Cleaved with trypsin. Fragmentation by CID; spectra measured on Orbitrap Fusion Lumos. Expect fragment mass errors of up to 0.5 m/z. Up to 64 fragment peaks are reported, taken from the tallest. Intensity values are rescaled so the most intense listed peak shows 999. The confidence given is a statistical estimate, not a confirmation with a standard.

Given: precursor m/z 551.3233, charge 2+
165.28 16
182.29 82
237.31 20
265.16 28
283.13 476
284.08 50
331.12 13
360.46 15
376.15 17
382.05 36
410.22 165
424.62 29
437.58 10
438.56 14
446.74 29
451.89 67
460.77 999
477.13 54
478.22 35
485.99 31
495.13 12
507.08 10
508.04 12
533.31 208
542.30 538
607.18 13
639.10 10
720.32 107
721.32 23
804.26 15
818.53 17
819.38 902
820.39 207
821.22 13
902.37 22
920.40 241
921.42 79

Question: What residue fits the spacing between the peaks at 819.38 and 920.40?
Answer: The step is 101.02; threonine (T) has residue mass 101.05 and matches it.

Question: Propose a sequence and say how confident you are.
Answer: (tmt)-LYTLVTY [0.95]

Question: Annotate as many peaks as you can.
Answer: [(283.13, "y2"), (382.05, "y3"), (477.13, "y4-18"), (542.30, "p-18^2+"), (720.32, "b4"), (721.32, "b4 iso1"), (819.38, "b5"), (820.39, "b5 iso1"), (902.37, "b6-18"), (920.40, "b6"), (921.42, "b6 iso1")]

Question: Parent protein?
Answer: Large ribosomal subunit protein eL31 (RPL31, P62899), residues 102 to 108.

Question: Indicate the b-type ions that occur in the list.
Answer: b4, b5 and b6.